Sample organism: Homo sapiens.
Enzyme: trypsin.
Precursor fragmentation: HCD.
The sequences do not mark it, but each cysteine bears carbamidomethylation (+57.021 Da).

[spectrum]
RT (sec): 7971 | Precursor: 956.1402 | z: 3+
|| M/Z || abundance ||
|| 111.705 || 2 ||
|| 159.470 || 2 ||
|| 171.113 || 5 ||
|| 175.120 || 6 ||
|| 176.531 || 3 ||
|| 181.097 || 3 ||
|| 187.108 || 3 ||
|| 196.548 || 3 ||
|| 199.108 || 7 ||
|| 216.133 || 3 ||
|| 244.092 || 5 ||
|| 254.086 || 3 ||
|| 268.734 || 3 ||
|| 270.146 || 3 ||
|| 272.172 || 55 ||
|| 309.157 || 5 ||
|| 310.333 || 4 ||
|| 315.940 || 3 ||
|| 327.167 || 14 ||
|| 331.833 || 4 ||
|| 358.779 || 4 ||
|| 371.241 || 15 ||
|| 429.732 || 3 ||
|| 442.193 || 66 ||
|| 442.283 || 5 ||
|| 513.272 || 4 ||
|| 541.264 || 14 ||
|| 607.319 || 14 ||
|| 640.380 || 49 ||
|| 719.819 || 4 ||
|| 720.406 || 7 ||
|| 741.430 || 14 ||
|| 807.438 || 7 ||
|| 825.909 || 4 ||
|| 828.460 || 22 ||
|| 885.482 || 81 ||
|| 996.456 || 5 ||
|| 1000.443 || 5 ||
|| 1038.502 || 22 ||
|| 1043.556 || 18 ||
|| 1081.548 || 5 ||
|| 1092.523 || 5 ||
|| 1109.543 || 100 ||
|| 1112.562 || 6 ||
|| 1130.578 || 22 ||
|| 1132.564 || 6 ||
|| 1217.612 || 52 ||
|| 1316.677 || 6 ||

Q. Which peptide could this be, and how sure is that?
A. IGDLAHLSCAAPTQDVSSSAGSTPTAVPR
Probability correct: 99%

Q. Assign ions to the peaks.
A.
mz,ion
175.120,y1 +R
272.172,y2 +P
371.241,y3 +V
442.283,y4 +A
640.380,y6 +PT
741.430,y7 +T
828.460,y8 +S
885.482,y9 +G
1043.556,y11 +SA
1130.578,y12 +S
1217.612,y13 +S
1316.677,y14 +V
171.113,b2 +IG
607.319,b6
720.406,b7 +L
807.438,b8 +S
1038.502,b10 +CA
1109.543,b11 +A
513.272,y11-18(2+)
1112.562,y12-18
1081.548,a11
181.097,internal PT-18
187.108,internal VS
199.108,internal PT
244.092,internal QD
270.146,internal APT
309.157,internal PTQ-18
327.167,internal PTQ
442.193,internal PTQD
541.264,internal PTQDV

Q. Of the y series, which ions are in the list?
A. y1, y2, y3, y4, y6, y7, y8, y9, y11, y12, y13 and y14.